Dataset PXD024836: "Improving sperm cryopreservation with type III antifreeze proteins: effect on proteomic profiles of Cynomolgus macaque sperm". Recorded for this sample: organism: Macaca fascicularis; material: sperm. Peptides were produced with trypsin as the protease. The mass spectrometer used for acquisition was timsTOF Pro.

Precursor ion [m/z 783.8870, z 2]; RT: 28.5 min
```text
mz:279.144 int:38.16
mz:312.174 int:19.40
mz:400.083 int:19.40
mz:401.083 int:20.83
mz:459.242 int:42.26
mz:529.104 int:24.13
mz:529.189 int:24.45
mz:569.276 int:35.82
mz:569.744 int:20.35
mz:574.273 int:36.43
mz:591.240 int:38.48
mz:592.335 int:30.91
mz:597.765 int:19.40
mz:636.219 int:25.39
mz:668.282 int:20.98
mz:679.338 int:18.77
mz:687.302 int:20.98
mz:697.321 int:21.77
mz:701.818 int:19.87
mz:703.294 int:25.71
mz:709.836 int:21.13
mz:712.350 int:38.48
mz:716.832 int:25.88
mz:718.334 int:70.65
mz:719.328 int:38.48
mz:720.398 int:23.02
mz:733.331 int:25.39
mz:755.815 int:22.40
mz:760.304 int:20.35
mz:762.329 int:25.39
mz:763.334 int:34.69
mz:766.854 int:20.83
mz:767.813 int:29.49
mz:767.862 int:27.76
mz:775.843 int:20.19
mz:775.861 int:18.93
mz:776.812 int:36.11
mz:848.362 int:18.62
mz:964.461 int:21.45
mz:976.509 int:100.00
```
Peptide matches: {"EIVHIQAGQC(+57.02)GNQI": "long shot", "EIVHLQAGQC(+57.02)GNQI": "long shot"}
Leucine and isoleucine cannot be told apart here.
Peak annotations (best match): 591.240 (y_5); 592.335 (b_5); 720.398 (b_6); 976.509 (b_9); 718.334 (b_13 2+)